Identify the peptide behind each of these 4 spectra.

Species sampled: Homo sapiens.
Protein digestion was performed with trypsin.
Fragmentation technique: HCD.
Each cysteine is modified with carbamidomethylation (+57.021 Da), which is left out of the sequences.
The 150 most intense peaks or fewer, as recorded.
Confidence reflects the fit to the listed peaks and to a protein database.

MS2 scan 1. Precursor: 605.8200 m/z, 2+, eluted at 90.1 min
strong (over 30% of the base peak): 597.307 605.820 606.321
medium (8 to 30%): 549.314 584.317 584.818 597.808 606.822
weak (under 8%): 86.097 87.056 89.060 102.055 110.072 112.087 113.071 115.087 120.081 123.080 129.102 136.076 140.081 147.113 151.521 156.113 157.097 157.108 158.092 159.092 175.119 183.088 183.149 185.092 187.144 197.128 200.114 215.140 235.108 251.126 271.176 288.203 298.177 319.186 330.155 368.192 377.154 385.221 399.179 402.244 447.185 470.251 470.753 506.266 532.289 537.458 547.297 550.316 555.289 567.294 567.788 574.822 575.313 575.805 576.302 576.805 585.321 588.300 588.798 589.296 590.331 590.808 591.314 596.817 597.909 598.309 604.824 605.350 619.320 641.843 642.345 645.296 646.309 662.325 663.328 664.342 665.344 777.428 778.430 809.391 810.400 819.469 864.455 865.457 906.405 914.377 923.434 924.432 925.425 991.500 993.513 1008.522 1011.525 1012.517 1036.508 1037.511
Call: [Carbamyl]-RFSLDFNLR
Match confidence: near certain
Lower-ranked matches: -
Formula: C54H83N17O15; Residues the ladder does not order: none
Assigned peaks:
p²⁺: 605.820
p²⁺+i: 606.321
p-NH3²⁺: 597.307
p-NH3²⁺+i: 597.808
p²⁺+2i: 606.822
y4: 549.314
p-NH3²⁺+2i: 598.309
b5: 662.325
y1: 175.119
imm L/I: 86.097
y4+i: 550.316
y8: 1011.525
b1: 200.114
imm F: 120.081
b5+i: 663.328
b5-NH3: 645.296
y7: 864.455
y5: 664.342
b7: 923.434
y6: 777.428
b7+i: 924.432
y2-NH3: 271.176
b6: 809.391
y1-NH3: 158.092
y2: 288.203
p-H2O²⁺: 596.817
a8: 1008.522
y7+i: 865.457
imm R-NH3: 112.087
y3-NH3: 385.221
y5+i: 665.344
b7-NH3: 906.405
b8: 1036.508
b4: 547.297
imm N: 87.056
y6+i: 778.430
y3: 402.244
b2-NH3: 330.155
y8-H2O: 993.513
y1-H2O: 157.108
b8+i: 1037.511
a2: 319.186
y8²⁺: 506.266
b6+i: 810.400
int(FS): 235.108
y4-NH3: 532.289

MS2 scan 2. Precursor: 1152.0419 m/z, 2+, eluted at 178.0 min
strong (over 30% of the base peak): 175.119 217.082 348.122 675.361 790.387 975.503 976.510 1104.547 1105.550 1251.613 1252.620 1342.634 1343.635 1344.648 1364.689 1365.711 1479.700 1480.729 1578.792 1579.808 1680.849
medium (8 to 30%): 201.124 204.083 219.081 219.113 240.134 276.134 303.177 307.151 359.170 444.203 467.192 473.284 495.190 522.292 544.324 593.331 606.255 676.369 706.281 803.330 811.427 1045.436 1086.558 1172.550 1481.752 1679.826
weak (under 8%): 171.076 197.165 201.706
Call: TDMFQTVDLFEGKDMAAVQR with an M+1 precursor
Match confidence: very likely
Lower-ranked matches: -
Formula: C99H156N26O33S2; From protein: Transgelin (TAGLN, Q01995); Position in protein: 109-128; Residues the ladder does not order: T1-D2, V7-D8, G12-K13, A17-V18
Assigned peaks:
y6: 675.361
y9: 975.503
y11: 1251.613
b3: 348.122
y10: 1104.547
y12: 1364.689
b2: 217.082
y14+i: 1579.808
y11+i: 1252.620
y14: 1578.792
y9+i: 976.510
y1: 175.119
y7: 790.387
y10+i: 1105.550
y15: 1679.826
y5: 544.324
y2: 303.177
a4: 467.192
y4: 473.284
b6-H2O: 706.281
y6+i: 676.369
int(TV): 201.124
b4: 495.190
int(FQ): 276.134

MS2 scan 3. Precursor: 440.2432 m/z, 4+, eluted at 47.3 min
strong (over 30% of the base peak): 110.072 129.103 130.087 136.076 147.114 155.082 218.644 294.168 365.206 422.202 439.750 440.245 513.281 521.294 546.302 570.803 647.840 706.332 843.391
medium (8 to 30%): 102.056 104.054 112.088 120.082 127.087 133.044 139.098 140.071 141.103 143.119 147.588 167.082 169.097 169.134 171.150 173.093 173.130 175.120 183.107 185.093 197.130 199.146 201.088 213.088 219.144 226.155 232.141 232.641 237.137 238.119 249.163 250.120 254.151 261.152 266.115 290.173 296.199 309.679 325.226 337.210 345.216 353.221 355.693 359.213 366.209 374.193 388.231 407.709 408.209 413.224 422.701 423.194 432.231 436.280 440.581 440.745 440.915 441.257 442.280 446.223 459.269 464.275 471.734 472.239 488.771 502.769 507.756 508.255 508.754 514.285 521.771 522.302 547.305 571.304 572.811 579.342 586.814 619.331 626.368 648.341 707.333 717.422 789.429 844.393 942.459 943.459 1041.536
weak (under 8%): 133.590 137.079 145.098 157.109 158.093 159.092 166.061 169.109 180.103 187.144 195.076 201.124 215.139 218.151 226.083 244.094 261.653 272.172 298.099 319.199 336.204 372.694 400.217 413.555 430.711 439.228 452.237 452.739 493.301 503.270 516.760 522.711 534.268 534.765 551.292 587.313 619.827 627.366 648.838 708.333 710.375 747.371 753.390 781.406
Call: RHAVGPVVVHCSAGVGR
Match confidence: near certain
Lower-ranked matches: -
Formula: C74H124N28O20S; From protein: Receptor-type tyrosine-protein phosphatase zeta (PTPRZ1, P23471); Position in protein: 1923-1939; Residues the ladder does not order: R1-H2, G14-V15
Assigned peaks:
imm H: 110.072
b3: 365.206
b5: 521.294
y8²⁺: 422.202
y7: 706.332
y8: 843.391
b2: 294.168
y13²⁺: 647.840
y11²⁺: 570.803
int(GP): 155.082
y6: 546.302
int(PV-CO): 169.134
int(GP-CO): 127.087
y9: 942.459
a4: 436.280
b4: 464.275
int(PV): 197.130
y9²⁺: 471.734
y8²⁺+i: 422.701
y1: 175.120
int(VGP): 254.151
y12³⁺: 413.224
b3²⁺: 183.107
y13²⁺+i: 648.341
b2²⁺: 147.588
y4: 388.231
y5: 459.269
y12²⁺: 619.331
b5²⁺: 261.152
int(VV-CO): 171.150
imm R-NH3: 112.088
y8+i: 844.393
y7+i: 707.333
a3: 337.210
y10: 1041.536
y13³⁺: 432.231
b3+i: 366.209
y11²⁺+i: 571.304
int(VGPV): 353.221
int(VH): 237.137
b7²⁺: 359.213
b5+i: 522.302
int(PVV): 296.199
y2: 232.141
y9²⁺+i: 472.239
y6+i: 547.305
int(VV): 199.146
y9+i: 943.459
imm C(cam): 133.044
b6²⁺: 309.679
b7: 717.422
y12²⁺+i: 619.827
y12³⁺+i: 413.555
a5: 493.301
int(VVH): 336.204
y7+2i: 708.333
int(HC): 298.099
y1-H2O: 157.109
y13²⁺+2i: 648.838
b5²⁺+i: 261.653
y1-NH3: 158.093

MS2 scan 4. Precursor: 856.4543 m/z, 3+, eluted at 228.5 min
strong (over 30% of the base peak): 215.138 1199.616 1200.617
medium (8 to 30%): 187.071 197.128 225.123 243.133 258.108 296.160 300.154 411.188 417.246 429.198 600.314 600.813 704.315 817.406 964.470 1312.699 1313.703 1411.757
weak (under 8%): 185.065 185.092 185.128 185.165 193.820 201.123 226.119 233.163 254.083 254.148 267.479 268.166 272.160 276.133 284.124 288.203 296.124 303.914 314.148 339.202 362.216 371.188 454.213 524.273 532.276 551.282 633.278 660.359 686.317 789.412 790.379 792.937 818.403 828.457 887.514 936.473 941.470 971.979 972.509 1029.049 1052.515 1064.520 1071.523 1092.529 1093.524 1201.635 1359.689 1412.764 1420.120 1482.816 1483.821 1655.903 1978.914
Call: EIADLGEALATAVIPQWQKDELR with an M+1 precursor
Match confidence: very likely
Lower-ranked matches: -
Formula: C114H184N30O37; From protein: Alanine--tRNA ligase, cytoplasmic (AARS1, P49588); Position in protein: 794-816; Residues the ladder does not order: E1-I2, A3-D4, L5-T11, P15-Q18, L22-R23
Assigned peaks:
y9: 1199.616
y9+i: 1200.617
a2: 215.138
y10: 1312.699
b4-H2O: 411.188
y10+i: 1313.703
int(IAD): 300.154
b3-H2O: 296.160
y3: 417.246
b4: 429.198
y9²⁺+i: 600.813
b2: 243.133
y9²⁺: 600.314
b2-H2O: 225.123
int(GEA): 258.108
int(AD): 187.071
y11: 1411.757
int(PQ): 226.119
y4: 532.276
y11+i: 1412.764
y2: 288.203
y12: 1482.816
y12+i: 1483.821
int(IA): 185.128
y5: 660.359
b5-H2O: 524.273
int(IPQ): 339.202
int(TAV): 272.160
int(TAV-H2O): 254.148